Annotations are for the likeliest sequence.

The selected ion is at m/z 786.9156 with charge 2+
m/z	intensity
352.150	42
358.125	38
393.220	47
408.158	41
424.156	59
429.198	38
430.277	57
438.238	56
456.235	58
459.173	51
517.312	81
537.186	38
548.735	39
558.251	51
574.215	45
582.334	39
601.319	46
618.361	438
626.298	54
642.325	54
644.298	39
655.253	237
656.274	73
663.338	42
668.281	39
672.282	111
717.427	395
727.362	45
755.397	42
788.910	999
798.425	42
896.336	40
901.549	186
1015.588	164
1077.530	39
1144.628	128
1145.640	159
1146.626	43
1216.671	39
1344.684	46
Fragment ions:
430.277: y4
517.312: y5 +S
618.361: y6 +T
717.427: y7 +V
901.549: y9 +IA
1015.588: y10 +N
1144.628: y11 +E
429.198: b4
558.251: b5 +E
672.282: b6 +N
655.253: b6-17
459.173: int EEAE
1145.640: y11 M+1
Top hit: VEEAENIAVTSGVVR
Reliability: very strong
Not ruled out: nothing close
Formula: C66H113N19O25
Precursor mass error: +0.7 ppm
Matched intensity: 49%
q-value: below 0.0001
Protein: Gamma-synuclein (SNCG, O76070)
Position in protein: 82-96
Species: Homo sapiens
Precursor neutral mass: 1571.817 Da
Cleavage: one end was not made by the enzyme
Order taken from the database: V1-A4, I7-A8, G12-R15

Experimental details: The sample originates from Homo sapiens. Sample details: material: cerebral cortex; clinical group: chronic traumatic encephalopathy; extract: sarkosyl-insoluble fraction. Enzyme: trypsin. Run on timsTOF Pro.